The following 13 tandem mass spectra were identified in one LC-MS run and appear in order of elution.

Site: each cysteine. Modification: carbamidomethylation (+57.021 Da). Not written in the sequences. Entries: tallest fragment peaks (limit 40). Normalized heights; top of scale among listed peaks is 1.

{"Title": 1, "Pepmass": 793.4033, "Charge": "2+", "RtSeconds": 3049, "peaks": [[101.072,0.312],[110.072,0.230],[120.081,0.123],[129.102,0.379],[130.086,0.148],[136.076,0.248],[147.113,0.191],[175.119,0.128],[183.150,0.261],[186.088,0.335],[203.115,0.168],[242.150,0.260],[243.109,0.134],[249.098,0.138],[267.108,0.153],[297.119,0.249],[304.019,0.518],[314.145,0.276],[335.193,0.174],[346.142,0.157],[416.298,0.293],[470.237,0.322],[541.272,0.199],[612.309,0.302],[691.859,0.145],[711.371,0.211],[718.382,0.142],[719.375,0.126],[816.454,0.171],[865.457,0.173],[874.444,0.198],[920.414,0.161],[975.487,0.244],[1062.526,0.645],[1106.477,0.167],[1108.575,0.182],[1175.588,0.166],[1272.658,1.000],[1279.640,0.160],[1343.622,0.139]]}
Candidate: ANQPISTYVAAHEGK
Certainty: 99%
Not ruled out: none
Source protein: Phospho-N-acetylmuramoyl-pentapeptide-transferase (mraY, A0AAI8MKL1); Protein positions: 48-62; Species: Helicobacter cinaedi
Peak identities:
imm Q 101.07
imm H 110.07
y1-H2O 129.10
y1-NH3 130.09
imm Y 136.08
y1 147.11
b2 186.09
internal-VAA 242.15
internal-NQ 243.11
internal-HE-H2O 249.10
internal-HE 267.11
b3-NH3 297.12
b3 314.15
y4 470.24
y5 541.27
y6 612.31
y13-H2O++ 691.86
y7 711.37
y8 874.44
y9 975.49
y10 1062.53
y11 1175.59
y12 1272.66

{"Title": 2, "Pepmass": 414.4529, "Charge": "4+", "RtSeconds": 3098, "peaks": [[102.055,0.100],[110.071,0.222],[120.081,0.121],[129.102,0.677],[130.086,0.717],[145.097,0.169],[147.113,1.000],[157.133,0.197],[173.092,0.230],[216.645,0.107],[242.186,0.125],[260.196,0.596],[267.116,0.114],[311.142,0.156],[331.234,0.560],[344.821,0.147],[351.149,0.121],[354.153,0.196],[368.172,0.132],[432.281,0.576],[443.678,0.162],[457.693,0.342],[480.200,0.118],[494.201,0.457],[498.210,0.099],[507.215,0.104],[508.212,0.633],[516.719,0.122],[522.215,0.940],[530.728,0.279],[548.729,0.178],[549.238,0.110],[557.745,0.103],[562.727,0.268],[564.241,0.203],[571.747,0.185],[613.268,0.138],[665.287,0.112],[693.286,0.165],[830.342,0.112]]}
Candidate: M(+15.99)FHEYRDEVTALK
Certainty: 99%
Not ruled out: none
Source protein: DUF465 domain-containing protein (HCBAA847_2110, A0AAI8QHS5); Protein positions: 1-13; Species: Helicobacter cinaedi
Peak identities:
imm E 102.06
imm H 110.07
imm F 120.08
y1-H2O 129.10
y1-NH3 130.09
y1 147.11
y4++ 216.65
y2-H2O 242.19
y2 260.20
a2 267.12
y3 331.23
b3-CH4SO 368.17
y4 432.28
b7++ 498.21
b8++ 562.73
internal-EYRD 564.24

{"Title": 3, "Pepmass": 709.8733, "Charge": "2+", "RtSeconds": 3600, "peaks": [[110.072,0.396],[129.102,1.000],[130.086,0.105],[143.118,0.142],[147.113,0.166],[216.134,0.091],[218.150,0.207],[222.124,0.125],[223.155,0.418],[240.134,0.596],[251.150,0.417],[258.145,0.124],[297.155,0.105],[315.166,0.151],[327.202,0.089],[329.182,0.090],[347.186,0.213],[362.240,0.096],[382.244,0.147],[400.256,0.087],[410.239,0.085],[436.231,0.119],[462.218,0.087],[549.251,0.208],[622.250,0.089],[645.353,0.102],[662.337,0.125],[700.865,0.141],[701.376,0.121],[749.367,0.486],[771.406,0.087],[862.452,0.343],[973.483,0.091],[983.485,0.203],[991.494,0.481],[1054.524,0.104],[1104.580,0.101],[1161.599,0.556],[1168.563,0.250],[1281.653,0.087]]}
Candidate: EKGIEISLSDEAK
Certainty: 99%
Not ruled out: none
Source protein: Chaperone protein ClpB (clpA, A0AAI8MLV8); Protein positions: 787-799; Species: Helicobacter cinaedi
Peak identities:
y1-H2O 129.10
y1-NH3 130.09
y1 147.11
y2 218.15
b2-H2O 240.13
b2 258.15
b3-H2O 297.16
b3 315.17
y3-H2O 329.18
b4-H2O 410.24
y4 462.22
y5 549.25
y12++ 645.35
y6 662.34
prec-H2O++ 700.87
y7 749.37
y8 862.45
y9-H2O 973.48
y9 991.49
y10 1104.58
y11 1161.60

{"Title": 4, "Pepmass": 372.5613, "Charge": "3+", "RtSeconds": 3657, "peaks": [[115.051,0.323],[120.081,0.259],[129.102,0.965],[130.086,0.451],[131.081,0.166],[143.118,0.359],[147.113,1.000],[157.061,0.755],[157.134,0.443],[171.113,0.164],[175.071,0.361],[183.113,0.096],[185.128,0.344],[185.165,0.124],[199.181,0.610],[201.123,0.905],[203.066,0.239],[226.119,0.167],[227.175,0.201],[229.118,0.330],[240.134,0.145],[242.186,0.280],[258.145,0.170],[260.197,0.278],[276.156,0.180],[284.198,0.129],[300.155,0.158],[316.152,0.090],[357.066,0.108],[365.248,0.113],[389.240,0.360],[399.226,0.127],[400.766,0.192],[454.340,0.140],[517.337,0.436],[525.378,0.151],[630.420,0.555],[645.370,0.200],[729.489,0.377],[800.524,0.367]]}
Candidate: SDLAVIKIEK
Certainty: 99%
Not ruled out: none
Source protein: Serine protease Do (htrA, A0AAI8QHA8); Protein positions: 150-159; Species: Helicobacter cinaedi
Peak identities:
y1-H2O 129.10
y1-NH3 130.09
y1 147.11
a2 175.07
b2 203.07
y2-H2O 258.15
y2 276.16
internal-LAV 284.20
internal-DLA 300.16
b3 316.15
y6++ 365.25
y3 389.24
internal-DLAV 399.23
y7++ 400.77
internal-VIKI 454.34
y4 517.34
y5 630.42
y6 729.49
y7 800.52

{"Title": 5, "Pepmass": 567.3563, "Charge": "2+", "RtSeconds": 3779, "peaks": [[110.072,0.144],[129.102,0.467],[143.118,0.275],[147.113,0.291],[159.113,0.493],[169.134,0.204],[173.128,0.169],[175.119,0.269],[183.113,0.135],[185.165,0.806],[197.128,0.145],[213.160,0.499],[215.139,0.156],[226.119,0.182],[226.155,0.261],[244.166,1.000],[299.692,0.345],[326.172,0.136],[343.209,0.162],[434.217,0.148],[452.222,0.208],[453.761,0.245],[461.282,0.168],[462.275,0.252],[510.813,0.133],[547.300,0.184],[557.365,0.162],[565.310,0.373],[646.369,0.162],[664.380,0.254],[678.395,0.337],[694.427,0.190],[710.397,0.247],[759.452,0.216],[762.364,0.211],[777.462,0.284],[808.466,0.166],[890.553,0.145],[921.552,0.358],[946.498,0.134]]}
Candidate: IVLNHSILPK
Certainty: 99%
Not ruled out: none
Source protein: Polyribonucleotide nucleotidyltransferase (pnp, A0AAI8MHJ3); Protein positions: 549-558; Species: Helicobacter cinaedi
Peak identities:
imm H 110.07
y1-H2O 129.10
y1 147.11
a2 185.17
b2 213.16
y2-H2O 226.16
y2 244.17
internal-LNHS 452.22
y8++ 461.28
y9++ 510.81
y5 557.37
b6-H2O 646.37
b6 664.38
y6 694.43
b7-H2O 759.45
b7 777.46
y7 808.47
b8 890.55
y8 921.55

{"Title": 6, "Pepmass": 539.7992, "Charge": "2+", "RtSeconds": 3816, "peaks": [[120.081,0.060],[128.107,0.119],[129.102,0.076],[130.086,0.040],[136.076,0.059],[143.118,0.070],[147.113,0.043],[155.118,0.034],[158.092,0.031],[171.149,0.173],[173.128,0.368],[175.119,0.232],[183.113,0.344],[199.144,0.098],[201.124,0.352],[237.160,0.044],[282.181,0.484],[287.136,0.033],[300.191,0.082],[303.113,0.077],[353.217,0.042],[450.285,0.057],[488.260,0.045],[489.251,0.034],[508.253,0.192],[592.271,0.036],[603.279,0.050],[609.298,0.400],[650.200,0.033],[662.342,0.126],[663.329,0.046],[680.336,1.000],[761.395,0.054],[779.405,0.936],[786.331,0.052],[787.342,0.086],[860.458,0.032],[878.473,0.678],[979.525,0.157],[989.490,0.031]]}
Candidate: VTVVATGFER
Certainty: 99%
Not ruled out: none
Source protein: Cell division protein FtsZ (ftsZ, A0AAI8QHS6); Protein positions: 316-325; Species: Helicobacter cinaedi
Peak identities:
imm F 120.08
y1-NH3 158.09
internal-VV-CO 171.15
a2 173.13
y1 175.12
b2-H2O 183.11
internal-VV 199.14
b2 201.12
b3-H2O 282.18
y2-NH3 287.14
b3 300.19
y4 508.25
y5-NH3 592.27
y5 609.30
y6 680.34
y7-H2O 761.40
y7 779.41
y8-H2O 860.46
y8 878.47
y9 979.53

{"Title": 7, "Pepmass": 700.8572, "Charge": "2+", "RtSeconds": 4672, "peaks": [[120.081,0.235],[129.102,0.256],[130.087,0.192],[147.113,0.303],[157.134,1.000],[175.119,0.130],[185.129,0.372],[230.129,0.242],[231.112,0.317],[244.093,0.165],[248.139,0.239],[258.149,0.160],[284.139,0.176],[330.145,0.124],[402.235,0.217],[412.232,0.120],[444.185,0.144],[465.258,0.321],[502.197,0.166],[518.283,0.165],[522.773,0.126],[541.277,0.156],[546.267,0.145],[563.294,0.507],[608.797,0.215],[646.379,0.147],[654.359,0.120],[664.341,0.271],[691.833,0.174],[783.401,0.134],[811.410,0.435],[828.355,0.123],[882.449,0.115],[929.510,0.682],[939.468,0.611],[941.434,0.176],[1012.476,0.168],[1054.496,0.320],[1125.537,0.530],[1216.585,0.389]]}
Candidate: ALGDDPWKEIEK
Certainty: 99%
Not ruled out: none
Source protein: Ribosomal protein S1 (rpsA, A0AAI8MLW1); Protein positions: 268-279; Species: Helicobacter cinaedi
Peak identities:
y1-H2O 129.10
y1-NH3 130.09
y1 147.11
a2 157.13
b2 185.13
internal-PW 284.14
internal-PWK 412.23
y7++ 465.26
y4 518.28
y8++ 522.77
internal-PWKE 541.28
y10++ 608.80
y5 646.38
internal-PWKEI 654.36
internal-PWKEIE 783.40
y7 929.51
b9 1012.48
y10 1216.59
Probable second peptide in the scan: QFADGAFTPQYR/2 at m/z 700.83, with y1 175.12, y4 563.29, y5 664.34, y6 811.41, y7 882.45, y8 939.47, y9 1054.50, y10 1125.54

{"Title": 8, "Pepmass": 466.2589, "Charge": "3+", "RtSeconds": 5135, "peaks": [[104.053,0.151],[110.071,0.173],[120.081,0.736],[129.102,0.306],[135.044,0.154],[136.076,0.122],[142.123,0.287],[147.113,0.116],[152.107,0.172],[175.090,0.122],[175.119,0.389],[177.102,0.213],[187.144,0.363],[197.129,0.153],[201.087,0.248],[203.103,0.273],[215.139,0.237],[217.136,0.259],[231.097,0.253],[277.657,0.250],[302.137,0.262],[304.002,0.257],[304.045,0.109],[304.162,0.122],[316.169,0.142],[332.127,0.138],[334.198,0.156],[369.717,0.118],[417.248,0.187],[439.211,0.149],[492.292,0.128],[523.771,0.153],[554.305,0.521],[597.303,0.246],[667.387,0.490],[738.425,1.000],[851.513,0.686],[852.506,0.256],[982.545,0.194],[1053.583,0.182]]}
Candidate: LTEAMLAIHIER
Certainty: 99%
Not ruled out: none
Peak identities:
imm M 104.05
imm H 110.07
y1 175.12
a2 187.14
b2-H2O 197.13
internal-EA 201.09
internal-TE-CO 203.10
b2 215.14
internal-TE 231.10
y4++ 277.66
internal-TEA 302.14
y2 304.16
internal-AML 316.17
internal-EAM 332.13
y5++ 334.20
y6++ 369.72
y3 417.25
y4 554.31
y5 667.39
y6 738.43
y7 851.51
y8 982.55
y9 1053.58

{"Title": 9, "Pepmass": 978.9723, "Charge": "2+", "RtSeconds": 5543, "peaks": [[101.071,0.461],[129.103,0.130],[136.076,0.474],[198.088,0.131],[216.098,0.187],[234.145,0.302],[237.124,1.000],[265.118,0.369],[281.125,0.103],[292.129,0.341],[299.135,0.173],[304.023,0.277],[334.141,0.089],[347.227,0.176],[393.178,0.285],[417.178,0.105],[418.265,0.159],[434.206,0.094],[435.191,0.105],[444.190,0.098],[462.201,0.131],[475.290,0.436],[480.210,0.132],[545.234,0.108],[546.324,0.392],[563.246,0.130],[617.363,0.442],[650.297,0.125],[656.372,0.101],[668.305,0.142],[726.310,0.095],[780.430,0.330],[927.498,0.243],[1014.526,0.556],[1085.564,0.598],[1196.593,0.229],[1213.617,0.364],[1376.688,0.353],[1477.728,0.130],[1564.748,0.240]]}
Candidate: TYQSTYQASFYAAGALSK
Certainty: 99%
Not ruled out: none
Peak identities:
imm Q 101.07
y1-H2O 129.10
imm Y 136.08
internal-QS-H2O 198.09
internal-QS 216.10
y2 234.15
a2 237.12
b2 265.12
internal-YQ 292.13
y3 347.23
b3 393.18
y4 418.27
internal-QASF 434.21
b4-H2O 462.20
y5 475.29
b4 480.21
y6 546.32
b5-H2O 563.25
y7 617.36
b6-H2O 726.31
y8 780.43
y9 927.50
y10 1014.53
y11 1085.56
y12-NH3 1196.59
y12 1213.62
y13 1376.69
y14 1477.73
y15 1564.75

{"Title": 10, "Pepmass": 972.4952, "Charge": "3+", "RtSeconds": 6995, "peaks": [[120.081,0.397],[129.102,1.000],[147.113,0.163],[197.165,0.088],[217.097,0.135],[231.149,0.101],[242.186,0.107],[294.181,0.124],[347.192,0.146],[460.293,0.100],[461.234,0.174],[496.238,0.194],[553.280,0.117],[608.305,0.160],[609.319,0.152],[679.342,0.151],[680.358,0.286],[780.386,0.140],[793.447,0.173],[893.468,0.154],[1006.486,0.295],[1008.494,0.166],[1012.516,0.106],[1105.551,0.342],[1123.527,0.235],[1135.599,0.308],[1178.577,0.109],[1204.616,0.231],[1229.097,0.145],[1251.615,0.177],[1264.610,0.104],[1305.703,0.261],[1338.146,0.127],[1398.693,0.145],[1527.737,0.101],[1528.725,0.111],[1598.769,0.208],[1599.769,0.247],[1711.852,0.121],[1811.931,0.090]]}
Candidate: KLFATSDENVVIAEFKDDLTAFNAEK
Certainty: 99%
Not ruled out: none
Source protein: Phosphoribosylaminoimidazole-succinocarboxamide synthase (purC, A0ABN0BBS4); Protein positions: 14-39; Species: Helicobacter cinaedi
Peak identities:
imm F 120.08
y1-H2O 129.10
y1 147.11
b2 242.19
y3 347.19
b4 460.29
y4 461.23
y9-NH3++ 496.24
b10++ 553.28
y5 608.31
y6 679.34
y7 780.39
y8 893.47
b9 1006.49
y9 1008.49
y18++ 1012.52
b10 1105.55
y10 1123.53
b11 1204.62
y11 1251.62
y12 1398.69
y13 1527.74
y14 1598.77
y14 isotope 1599.77
y15 1711.85

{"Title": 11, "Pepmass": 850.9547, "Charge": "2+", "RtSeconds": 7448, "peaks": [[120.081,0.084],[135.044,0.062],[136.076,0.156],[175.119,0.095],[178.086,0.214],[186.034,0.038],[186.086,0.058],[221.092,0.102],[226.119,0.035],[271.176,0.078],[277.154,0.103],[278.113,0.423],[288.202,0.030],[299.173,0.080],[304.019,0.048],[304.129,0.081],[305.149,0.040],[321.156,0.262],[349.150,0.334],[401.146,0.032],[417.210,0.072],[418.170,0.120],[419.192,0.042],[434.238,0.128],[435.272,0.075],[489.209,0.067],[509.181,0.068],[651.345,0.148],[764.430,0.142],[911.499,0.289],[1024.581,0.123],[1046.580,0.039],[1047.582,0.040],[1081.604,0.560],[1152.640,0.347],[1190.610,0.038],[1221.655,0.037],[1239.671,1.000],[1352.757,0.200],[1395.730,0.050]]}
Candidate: YGGAISAGLFLSEFIR
Certainty: 99%
Not ruled out: none
Peak identities:
imm F 120.08
imm Y 136.08
y1 175.12
internal-GGA 186.09
b2 221.09
y2-NH3 271.18
b3 278.11
y2 288.20
internal-GGAI 299.17
a4 321.16
b4 349.15
y3 435.27
y5 651.35
y6 764.43
y7 911.50
y8 1024.58
y9 1081.60
y10 1152.64
y11-H2O 1221.66
y11 1239.67
y12 1352.76

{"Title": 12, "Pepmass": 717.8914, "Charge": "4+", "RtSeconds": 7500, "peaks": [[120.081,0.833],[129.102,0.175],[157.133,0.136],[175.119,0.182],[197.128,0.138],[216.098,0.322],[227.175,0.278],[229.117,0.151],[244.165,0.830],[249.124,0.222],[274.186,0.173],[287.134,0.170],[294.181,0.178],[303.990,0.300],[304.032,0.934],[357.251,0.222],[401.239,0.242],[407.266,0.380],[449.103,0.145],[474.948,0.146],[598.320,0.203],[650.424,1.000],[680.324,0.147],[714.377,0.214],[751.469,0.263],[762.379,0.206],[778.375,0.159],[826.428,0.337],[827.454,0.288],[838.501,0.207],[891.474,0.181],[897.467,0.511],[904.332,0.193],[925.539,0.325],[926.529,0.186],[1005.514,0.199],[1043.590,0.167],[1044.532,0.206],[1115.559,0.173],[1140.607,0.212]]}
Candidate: LQGDLAIDAFALTSQALSQSSTPPVIPK
Certainty: 90%
Not ruled out: none
Peak identities:
imm F 120.08
y1-H2O 129.10
internal-PV 197.13
internal-SQ 216.10
internal-DL 229.12
y2 244.17
internal-SQA 287.13
internal-PPV 294.18
y3 357.25
internal-PPVI 407.27
b6 598.32
y6 650.42
y7 751.47
b8 826.43
y8 838.50
b9 897.47
y9 925.54
b10 1044.53
b11 1115.56

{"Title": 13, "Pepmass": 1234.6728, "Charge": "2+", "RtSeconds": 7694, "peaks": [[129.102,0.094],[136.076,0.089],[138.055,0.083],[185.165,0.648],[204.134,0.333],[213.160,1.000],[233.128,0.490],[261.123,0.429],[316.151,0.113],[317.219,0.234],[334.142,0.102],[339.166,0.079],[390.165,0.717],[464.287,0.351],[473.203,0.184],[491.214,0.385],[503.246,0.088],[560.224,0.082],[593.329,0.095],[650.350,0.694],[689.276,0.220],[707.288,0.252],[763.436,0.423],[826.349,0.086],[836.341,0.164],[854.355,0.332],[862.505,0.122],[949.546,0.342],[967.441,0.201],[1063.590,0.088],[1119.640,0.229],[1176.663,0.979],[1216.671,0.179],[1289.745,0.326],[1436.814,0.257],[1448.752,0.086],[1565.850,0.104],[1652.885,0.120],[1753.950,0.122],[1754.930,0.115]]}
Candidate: VIIPYETSEFIGGLSVIGEFLGK
Certainty: 99%
Not ruled out: none
Source protein: Mec-2 family protein (HCBAA847_1951, A0AAI8MPP6); Protein positions: 274-296; Species: Helicobacter cinaedi
Peak identities:
y1-H2O 129.10
imm Y 136.08
a2 185.17
y2 204.13
b2 213.16
internal-PY-CO 233.13
internal-PY 261.12
y3 317.22
internal-GEF 334.14
internal-PYE 390.17
y4 464.29
internal-PYET 491.21
internal-IPYE 503.25
y5 593.33
y6 650.35
internal-PYETSE 707.29
y7 763.44
y8 862.51
y11 1119.64
y12 1176.66
y13 1289.75
y14 1436.81
y15 1565.85
y16 1652.89
y17 1753.95

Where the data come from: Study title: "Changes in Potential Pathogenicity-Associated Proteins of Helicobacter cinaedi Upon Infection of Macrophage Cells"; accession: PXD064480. The sample was obtained from Helicobacter cinaedi CCUG 18818 = ATCC BAA-847. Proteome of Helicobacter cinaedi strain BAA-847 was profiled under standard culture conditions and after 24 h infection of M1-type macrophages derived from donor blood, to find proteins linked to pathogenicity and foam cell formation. Sample details: strain: ATCC BAA-847. The proteins underwent trypsin digestion. Spectra were acquired on Q Exactive HF.